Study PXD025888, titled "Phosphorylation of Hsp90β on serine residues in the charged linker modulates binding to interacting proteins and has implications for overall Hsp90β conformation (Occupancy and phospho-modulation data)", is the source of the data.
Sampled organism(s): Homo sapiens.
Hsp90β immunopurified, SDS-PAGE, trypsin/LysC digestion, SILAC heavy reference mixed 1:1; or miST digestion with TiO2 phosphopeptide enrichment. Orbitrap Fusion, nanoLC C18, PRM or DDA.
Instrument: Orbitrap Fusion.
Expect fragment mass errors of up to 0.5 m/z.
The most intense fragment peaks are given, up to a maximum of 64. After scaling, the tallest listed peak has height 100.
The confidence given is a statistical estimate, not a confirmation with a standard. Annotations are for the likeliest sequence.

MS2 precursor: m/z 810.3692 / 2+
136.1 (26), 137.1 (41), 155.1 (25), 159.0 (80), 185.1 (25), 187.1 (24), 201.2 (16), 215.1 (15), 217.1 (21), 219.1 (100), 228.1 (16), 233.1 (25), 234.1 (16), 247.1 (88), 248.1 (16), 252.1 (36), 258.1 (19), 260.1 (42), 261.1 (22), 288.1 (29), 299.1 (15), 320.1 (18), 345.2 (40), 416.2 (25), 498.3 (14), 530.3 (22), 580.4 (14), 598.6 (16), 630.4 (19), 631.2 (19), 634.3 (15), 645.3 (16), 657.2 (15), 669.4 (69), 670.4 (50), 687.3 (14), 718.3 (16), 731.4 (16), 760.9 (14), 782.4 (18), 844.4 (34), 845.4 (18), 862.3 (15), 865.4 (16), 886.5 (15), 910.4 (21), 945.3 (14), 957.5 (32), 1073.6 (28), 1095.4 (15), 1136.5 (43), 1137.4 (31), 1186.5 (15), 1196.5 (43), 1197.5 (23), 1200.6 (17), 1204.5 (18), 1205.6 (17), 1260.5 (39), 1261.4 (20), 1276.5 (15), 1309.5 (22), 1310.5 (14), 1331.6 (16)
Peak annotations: 155.1 y1 +K[Label:13C(6)15N(2)], 252.1 y2 +P, 530.3 y4 +MM[Oxidation], 645.3 y5 +D, 782.4 y6 +H, 580.4 y9²⁺ +DDF, 1260.5 y10 +T, 687.3 y11²⁺ +I, 760.9 y12²⁺ +F, 247.1 b2 +VF, 137.1 y1-H2O, 957.5 b8-H2O, 219.1 a2, 1261.4 y10+i
Hits:
#1 VFITDDFHDMM[Oxidation]PK[Label:13C(6)15N(2)] [low]
#2 VFITDDFHDM[Oxidation]MPK[Label:13C(6)15N(2)] [low]
Positional isomers that this scan does not fully resolve.
Species: Homo sapiens; Precursor neutral mass: 1618.724 Da